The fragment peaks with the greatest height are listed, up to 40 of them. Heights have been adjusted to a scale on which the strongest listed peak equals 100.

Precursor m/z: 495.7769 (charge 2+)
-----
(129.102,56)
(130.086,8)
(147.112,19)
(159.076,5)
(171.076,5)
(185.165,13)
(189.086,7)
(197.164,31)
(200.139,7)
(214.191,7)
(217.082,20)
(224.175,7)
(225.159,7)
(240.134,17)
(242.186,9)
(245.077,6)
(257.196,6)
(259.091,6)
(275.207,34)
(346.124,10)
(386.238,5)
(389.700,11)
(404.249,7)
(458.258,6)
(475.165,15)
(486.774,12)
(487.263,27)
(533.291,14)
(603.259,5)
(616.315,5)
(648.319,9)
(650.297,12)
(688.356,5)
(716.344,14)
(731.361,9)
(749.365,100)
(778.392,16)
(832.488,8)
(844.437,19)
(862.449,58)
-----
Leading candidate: KITDEEKK
Match confidence: 0.99
Other candidates: nothing close
Formula: C42H75N11O16; Calculated monoisotopic mass: 989.5393 Da; Precursor error: -0.1 ppm; Share of listed intensity explained: 78%; Backbone bonds with an ion: 7 of 7; From protein: 60S ribosomal protein L13 (MGAL_10B004683, A0A8B6C827); Location: 168-175; Protein's organism: Mytilus galloprovincialis; Neutral mass: 989.539 Da; Order not shown by the fragments: none
Peaks accounted for: 749.37 (y6); 862.45 (y7); 129.10 (y1-H2O); 275.21 (y2); 487.26 (parent-NH3++); 217.08 (int TD); 844.44 (b7); 147.11 (y1); 475.17 (int TDEE); 716.34 (b6); 533.29 (y4); 486.77 (parent-H2O++); 346.12 (int TDE); 242.19 (b2); 648.32 (y5); 731.36 (y6-H2O); 130.09 (y1-NH3); 404.25 (y3); 225.16 (b2-NH3); 214.19 (a2); 189.09 (int TD-CO); 224.18 (b2-H2O); 245.08 (int DE); 257.20 (y2-H2O); 458.26 (b4); 259.09 (int EE); 386.24 (y3-H2O)

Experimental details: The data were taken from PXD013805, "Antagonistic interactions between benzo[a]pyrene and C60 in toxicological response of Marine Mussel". The sample comes from Mytilus galloprovincialis. Marine mussels were exposed for 3 days to benzo[a]pyrene, fullerene (nC60) or mixtures of benzo[a]pyrene with 1 mg/L nC60, against a DMSO vehicle control, to study the interaction of the two contaminants. Label-free shotgun proteomics of digestive gland tissue (3 pooled mussels per replicate) was used alongside DNA damage biomarkers and chemical uptake measurements. Experimental condition: material: digestive gland. Digested with trypsin. The instrument used was LTQ Orbitrap Velos.